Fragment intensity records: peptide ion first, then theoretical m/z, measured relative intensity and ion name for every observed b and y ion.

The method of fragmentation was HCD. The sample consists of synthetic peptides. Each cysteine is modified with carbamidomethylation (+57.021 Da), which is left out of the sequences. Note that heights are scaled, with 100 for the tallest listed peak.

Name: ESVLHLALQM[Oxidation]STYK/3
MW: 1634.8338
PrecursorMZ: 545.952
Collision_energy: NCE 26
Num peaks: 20
147.113 13 y1
217.082 4 b2
310.176 17 y2
323.149 8 y5 2+
387.179 19 y6 2+
411.224 11 y3
443.721 26 y7 2+
498.256 47 y4
604.311 26 y10 2+
645.291 100 y5
660.853 25 y11 2+
679.377 4 b6
710.387 25 y12 2+
750.414 9 b7
753.903 19 y13 2+
773.350 79 y6
863.499 6 b8
886.434 34 y7
957.471 11 y8
1070.555 8 y9

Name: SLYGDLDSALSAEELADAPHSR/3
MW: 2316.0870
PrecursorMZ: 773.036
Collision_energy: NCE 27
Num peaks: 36
175.119 9 y1
201.123 77 b2
248.635 7 y4 2+
262.151 8 y2
284.154 6 y5 2+
364.187 18 b3
377.186 7 y7 2+
399.210 5 y3
421.208 14 b4
433.728 5 y8 2+
496.263 73 y4
536.235 11 b5
567.300 50 y5
598.289 6 y11 2+
641.805 15 y12 2+
649.319 7 b6
682.327 49 y6
698.347 16 y13 2+
733.865 14 y14 2+
753.364 54 y7
777.381 30 y15 2+
834.895 47 y16 2+
866.448 27 y8
891.437 34 y17 2+
922.415 5 b9
948.950 20 y18 2+
977.461 93 y19 2+
995.490 23 y9
1035.499 7 b10
1058.993 100 y20 2+
1122.531 6 b11
1124.533 21 y10
1195.570 16 y11
1282.602 31 y12
1395.686 11 y13
1466.723 3 y14

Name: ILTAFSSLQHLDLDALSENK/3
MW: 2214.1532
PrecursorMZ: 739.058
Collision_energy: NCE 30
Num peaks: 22
147.113 7 y1
227.175 50 b2
261.156 31 y2
328.223 12 b3
390.198 7 y3
477.230 24 y4
590.314 9 y5
627.820 12 y11 2+
661.352 18 y6
748.391 7 y13 2+
776.378 11 y7
791.907 11 y14 2+
835.423 30 y15 2+
889.463 11 y8
908.957 54 y16 2+
944.476 33 y17 2+
995.000 100 y18 2+
1004.490 24 y9
1051.542 15 y19 2+
1117.573 17 y10
1254.632 21 y11
1382.691 4 y12

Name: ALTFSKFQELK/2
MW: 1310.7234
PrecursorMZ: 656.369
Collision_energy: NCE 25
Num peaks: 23
147.113 16 y1
185.128 24 b2
260.197 29 y2
286.176 17 b3
389.239 5 y3
433.245 2 b4
440.250 2 y7 2+
513.785 18 y8 2+
517.298 5 y4
520.277 3 b5
526.774 4 b9 2+
564.308 100 y9 2+
620.850 17 y10 2+
648.372 6 b6
664.366 21 y5
792.461 13 y6
795.440 4 b7
879.493 32 y7
923.499 4 b8
1026.562 26 y8
1052.541 26 b9
1127.609 32 y9
1165.625 11 b10

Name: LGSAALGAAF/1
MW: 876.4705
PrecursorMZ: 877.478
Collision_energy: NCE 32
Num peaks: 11
166.086 16 y1
171.113 11 b2
237.123 31 y2
329.182 39 b4
365.182 18 y4
400.219 100 b5
478.266 24 y5
513.303 18 b6
570.325 33 b7
641.362 30 b8
712.399 12 b9

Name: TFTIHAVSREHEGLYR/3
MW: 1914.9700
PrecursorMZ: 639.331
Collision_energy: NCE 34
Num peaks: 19
175.119 25 y1
249.123 25 b2
350.171 13 b3
508.288 14 y4
530.270 4 y8 2+
573.786 10 y9 2+
600.314 4 b5
623.320 24 y10 2+
637.330 8 y5
640.331 24 b11 2+
658.839 68 y11 2+
671.351 2 b6
727.368 100 y12 2+
733.363 2 b13 2+
774.389 6 y6
783.910 28 y13 2+
834.434 62 y14 2+
903.432 5 y7
907.968 3 y15 2+